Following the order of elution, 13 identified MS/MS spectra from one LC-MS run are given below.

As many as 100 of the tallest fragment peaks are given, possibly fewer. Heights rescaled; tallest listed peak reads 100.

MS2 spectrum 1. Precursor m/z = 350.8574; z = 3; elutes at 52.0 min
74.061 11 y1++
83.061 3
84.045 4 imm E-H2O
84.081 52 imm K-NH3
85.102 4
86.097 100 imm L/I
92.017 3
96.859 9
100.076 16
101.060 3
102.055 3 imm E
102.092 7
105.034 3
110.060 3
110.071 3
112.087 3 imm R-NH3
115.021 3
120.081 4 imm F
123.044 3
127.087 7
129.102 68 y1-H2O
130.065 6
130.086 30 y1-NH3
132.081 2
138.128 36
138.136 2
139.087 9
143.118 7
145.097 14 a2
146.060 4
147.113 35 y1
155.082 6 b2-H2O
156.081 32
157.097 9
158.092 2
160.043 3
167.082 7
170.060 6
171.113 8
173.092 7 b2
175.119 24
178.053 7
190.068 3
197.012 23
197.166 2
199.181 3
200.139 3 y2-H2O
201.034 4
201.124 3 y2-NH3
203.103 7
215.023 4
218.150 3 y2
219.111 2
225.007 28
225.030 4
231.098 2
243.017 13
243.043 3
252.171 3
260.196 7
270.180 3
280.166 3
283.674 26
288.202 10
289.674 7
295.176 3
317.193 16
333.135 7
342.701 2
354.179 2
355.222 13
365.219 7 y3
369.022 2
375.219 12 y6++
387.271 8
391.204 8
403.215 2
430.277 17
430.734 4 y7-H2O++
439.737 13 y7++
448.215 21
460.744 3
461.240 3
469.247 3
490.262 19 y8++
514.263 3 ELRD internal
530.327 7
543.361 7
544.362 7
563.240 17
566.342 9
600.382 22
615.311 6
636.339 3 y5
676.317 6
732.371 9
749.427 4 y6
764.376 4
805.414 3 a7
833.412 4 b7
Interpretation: ATELRDFAK
Confidence: 99%
Formula: C46H75N13O15; Monoisotopic mass: 1049.5506 Da; Intensity explained: 41%; Cleavages seen: 7 of 8
Probable co-eluting peptide: VGLIAAR, charge 2, m/z 350.23; its peaks: 157.097: b2; 175.119: y1; 270.180: b3; 317.193: y3; 430.277: y4; 543.361: y5; 600.382: y6

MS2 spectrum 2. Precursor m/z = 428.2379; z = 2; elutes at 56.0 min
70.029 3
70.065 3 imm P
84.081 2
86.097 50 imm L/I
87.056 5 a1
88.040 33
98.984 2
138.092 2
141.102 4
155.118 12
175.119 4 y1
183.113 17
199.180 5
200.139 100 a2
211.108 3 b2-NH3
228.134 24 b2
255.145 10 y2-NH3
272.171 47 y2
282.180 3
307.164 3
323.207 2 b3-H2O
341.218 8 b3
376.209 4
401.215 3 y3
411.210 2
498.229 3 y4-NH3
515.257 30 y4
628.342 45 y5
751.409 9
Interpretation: NLLNEPR
Confidence: 99%
Formula: C36H62N12O12; Monoisotopic mass: 854.4610 Da; Intensity explained: 77%; Cleavages seen: 5 of 6

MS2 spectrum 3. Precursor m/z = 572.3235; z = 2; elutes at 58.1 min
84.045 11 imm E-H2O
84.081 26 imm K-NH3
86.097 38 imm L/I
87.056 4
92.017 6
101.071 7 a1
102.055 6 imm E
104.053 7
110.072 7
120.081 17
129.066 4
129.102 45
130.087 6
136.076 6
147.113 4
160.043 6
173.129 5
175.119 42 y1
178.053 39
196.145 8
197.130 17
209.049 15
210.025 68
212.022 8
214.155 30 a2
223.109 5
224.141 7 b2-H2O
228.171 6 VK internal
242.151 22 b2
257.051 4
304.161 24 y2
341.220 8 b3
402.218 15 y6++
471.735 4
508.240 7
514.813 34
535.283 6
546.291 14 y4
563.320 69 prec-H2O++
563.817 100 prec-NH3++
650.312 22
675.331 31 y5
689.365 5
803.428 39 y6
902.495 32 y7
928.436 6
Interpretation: QLVKELEER
Confidence: 99%
Formula: C49H86N14O17; Monoisotopic mass: 1142.6295 Da; Intensity explained: 59%; Cleavages seen: 6 of 8

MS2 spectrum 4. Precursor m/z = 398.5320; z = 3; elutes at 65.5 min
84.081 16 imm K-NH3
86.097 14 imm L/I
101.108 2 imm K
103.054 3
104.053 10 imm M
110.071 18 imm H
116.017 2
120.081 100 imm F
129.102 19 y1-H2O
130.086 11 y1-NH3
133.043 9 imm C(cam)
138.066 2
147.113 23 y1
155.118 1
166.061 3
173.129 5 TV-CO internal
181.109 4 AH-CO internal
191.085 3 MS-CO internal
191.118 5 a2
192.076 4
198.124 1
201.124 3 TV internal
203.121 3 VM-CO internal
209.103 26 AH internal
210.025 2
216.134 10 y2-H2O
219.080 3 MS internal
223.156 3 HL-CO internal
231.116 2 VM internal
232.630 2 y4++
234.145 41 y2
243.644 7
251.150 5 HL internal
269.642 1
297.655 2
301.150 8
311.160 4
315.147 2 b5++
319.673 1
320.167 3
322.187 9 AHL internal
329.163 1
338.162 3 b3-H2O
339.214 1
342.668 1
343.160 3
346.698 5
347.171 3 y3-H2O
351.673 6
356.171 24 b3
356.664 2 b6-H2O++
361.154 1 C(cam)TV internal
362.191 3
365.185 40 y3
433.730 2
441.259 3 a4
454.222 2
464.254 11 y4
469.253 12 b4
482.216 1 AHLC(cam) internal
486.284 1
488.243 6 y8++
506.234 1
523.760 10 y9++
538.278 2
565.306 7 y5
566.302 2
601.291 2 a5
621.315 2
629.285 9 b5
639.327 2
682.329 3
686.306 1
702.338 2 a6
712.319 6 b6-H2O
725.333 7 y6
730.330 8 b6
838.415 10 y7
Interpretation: FAHLC(cam)TVMSK
Confidence: 99%
Formula: C52H84N14O14S2; Monoisotopic mass: 1192.5733 Da; Intensity explained: 86%; Cleavages seen: 9 of 9

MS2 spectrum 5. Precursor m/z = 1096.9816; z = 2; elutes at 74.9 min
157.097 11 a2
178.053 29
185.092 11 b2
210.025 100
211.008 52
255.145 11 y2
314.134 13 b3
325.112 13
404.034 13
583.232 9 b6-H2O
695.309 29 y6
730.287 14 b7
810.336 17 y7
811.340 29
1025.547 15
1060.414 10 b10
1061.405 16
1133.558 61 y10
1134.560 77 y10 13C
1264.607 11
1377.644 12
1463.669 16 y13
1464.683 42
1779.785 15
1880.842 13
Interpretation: SPETGEESNEPLIDSSHEHV
Confidence: 90%
Formula: C90H137N25O39; Monoisotopic mass: 2191.9505 Da; Intensity explained: 44%; Cleavages seen: 7 of 19

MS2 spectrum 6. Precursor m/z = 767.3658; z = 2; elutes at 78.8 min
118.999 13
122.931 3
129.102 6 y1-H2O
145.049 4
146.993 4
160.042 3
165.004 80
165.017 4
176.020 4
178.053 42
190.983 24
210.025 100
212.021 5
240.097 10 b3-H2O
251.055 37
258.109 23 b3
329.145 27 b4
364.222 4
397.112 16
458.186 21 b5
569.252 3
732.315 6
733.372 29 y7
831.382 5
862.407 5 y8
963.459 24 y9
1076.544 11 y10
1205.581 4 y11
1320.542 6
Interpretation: (ac)-GSAAELTEPTTGTEK
Confidence: 90%
Formula: C63H104N16O28; Monoisotopic mass: 1532.7206 Da; Intensity explained: 31%; Cleavages seen: 6 of 14

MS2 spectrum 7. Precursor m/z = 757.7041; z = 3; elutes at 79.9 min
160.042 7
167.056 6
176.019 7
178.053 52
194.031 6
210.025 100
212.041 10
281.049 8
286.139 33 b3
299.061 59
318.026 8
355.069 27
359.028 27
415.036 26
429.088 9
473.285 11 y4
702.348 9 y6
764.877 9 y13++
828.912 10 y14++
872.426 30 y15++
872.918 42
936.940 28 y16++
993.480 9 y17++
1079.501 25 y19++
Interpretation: IGDLESQNQELARDNDAINR
Confidence: 90%
Formula: C91H151N31O37; Monoisotopic mass: 2270.0887 Da; Intensity explained: 29%; Cleavages seen: 8 of 19

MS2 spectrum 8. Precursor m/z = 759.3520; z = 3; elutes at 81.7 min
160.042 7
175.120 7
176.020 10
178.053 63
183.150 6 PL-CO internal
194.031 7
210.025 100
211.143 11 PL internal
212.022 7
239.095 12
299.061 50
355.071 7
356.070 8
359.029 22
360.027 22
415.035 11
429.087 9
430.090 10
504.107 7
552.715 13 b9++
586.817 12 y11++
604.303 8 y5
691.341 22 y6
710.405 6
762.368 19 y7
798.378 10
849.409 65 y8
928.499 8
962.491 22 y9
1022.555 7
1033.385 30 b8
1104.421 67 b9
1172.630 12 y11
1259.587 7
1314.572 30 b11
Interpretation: (ac)-MESRNDEEAPLISASGEDRK
Confidence: 90%
Formula: C91H150N28O38S; Monoisotopic mass: 2275.0387 Da; Intensity explained: 44%; Cleavages seen: 7 of 19

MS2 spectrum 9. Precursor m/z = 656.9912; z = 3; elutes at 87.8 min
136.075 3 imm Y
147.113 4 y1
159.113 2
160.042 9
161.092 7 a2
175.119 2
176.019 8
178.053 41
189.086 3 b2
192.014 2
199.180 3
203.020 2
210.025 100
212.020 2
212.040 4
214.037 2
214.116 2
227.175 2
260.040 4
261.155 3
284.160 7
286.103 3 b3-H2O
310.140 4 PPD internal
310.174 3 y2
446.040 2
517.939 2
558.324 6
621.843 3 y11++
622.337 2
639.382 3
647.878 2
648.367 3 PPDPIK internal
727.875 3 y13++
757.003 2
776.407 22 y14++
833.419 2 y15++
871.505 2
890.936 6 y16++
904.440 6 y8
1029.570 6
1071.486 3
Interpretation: TSDNPPDPIKFTSTSAYK
Confidence: 90%
Formula: C87H133N21O31; Monoisotopic mass: 1967.9476 Da; Intensity explained: 24%; Cleavages seen: 8 of 17

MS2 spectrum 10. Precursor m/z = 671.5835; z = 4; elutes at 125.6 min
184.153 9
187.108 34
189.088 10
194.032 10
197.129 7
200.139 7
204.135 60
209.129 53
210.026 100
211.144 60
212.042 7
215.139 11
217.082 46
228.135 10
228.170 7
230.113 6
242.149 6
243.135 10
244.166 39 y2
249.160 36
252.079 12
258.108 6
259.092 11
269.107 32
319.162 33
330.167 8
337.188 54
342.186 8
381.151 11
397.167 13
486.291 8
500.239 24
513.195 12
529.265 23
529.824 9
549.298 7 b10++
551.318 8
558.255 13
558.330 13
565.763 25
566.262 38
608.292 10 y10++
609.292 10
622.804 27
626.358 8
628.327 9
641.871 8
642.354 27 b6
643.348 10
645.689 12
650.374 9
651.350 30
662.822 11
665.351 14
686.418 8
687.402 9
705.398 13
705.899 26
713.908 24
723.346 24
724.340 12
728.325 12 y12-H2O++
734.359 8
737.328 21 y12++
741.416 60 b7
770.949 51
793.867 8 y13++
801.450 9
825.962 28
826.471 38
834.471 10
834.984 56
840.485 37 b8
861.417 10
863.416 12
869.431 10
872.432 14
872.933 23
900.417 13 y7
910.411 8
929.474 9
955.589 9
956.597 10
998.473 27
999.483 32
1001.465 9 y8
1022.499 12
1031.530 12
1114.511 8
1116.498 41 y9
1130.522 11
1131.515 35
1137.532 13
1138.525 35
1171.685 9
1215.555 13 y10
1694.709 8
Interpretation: VLKGEDVVQEIEEVDTDEHFQPK
Confidence: 90%
Formula: C117H183N29O43; Monoisotopic mass: 2682.3025 Da; Intensity explained: 15%; Cleavages seen: 10 of 22

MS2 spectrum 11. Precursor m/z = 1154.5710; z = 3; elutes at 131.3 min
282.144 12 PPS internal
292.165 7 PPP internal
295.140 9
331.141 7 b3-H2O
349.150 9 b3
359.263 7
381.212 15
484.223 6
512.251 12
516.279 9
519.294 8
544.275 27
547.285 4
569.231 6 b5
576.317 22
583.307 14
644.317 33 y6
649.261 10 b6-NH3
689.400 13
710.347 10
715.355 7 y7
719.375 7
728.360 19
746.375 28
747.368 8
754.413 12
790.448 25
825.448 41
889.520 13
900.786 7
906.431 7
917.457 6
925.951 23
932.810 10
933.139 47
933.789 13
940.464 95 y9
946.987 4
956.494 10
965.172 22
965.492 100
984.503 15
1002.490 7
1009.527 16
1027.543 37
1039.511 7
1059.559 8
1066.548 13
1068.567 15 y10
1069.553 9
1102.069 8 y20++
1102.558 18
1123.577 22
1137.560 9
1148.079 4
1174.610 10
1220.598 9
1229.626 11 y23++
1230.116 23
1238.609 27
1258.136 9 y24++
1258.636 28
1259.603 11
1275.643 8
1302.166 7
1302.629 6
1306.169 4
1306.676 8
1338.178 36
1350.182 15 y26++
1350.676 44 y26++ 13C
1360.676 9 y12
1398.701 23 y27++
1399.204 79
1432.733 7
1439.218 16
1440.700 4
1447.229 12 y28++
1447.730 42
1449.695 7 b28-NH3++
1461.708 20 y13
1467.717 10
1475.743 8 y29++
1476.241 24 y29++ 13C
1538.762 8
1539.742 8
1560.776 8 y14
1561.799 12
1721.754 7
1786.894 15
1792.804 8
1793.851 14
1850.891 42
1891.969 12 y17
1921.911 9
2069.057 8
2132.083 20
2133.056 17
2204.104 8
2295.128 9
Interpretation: FSNYGPPPSGPSAPVDAFLVTEYKPQAPPMGSR
Confidence: 99%
Formula: C158H233N39O47S; Monoisotopic mass: 3460.6762 Da; Intensity explained: 25%; Cleavages seen: 16 of 32

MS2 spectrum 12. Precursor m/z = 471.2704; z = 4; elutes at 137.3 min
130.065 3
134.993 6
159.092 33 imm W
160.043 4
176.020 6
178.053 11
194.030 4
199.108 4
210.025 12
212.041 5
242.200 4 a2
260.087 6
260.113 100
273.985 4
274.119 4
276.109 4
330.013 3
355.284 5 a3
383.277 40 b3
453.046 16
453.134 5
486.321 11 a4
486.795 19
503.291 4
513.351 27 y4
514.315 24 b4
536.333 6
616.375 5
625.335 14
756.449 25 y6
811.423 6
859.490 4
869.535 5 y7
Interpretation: RILMPESWIGWPLRK
Confidence: 90%
Formula: C89H140N24O19S; Monoisotopic mass: 1881.0447 Da; Intensity explained: 41%; Cleavages seen: 5 of 14

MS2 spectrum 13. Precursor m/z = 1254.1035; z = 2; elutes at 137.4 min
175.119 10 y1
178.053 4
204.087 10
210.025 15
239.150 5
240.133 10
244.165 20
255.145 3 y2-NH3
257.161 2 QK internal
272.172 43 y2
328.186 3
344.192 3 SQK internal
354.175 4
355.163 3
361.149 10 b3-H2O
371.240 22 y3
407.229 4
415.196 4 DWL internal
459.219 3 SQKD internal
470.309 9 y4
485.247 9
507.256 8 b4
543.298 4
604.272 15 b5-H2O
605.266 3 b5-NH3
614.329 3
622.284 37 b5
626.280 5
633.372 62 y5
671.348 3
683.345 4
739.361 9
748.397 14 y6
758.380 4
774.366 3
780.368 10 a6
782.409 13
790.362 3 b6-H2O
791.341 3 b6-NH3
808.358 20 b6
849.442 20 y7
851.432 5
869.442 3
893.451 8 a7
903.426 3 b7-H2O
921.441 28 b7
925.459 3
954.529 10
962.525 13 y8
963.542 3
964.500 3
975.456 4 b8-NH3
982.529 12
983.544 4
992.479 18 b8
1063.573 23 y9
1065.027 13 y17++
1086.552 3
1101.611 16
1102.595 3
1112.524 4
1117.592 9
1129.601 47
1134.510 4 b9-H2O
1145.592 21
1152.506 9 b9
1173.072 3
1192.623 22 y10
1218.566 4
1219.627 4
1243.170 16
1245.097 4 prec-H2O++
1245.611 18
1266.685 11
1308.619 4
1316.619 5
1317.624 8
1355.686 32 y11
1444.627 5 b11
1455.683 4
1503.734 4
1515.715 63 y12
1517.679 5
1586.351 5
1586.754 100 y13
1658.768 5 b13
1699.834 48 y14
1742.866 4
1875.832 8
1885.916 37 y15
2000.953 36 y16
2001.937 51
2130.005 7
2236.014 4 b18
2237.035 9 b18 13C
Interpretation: YSQKDWLAC(cam)YETLTDYVVPR
Confidence: 99%
Formula: C114H167N27O35S; Monoisotopic mass: 2506.1839 Da; Intensity explained: 64%; Cleavages seen: 17 of 19

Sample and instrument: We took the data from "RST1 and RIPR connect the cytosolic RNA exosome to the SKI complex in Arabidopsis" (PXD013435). Source species: Arabidopsis thaliana. Sample conditions: strain: Col-0; material: flower buds. The protease here was trypsin. For these measurements the instrument was Q Exactive.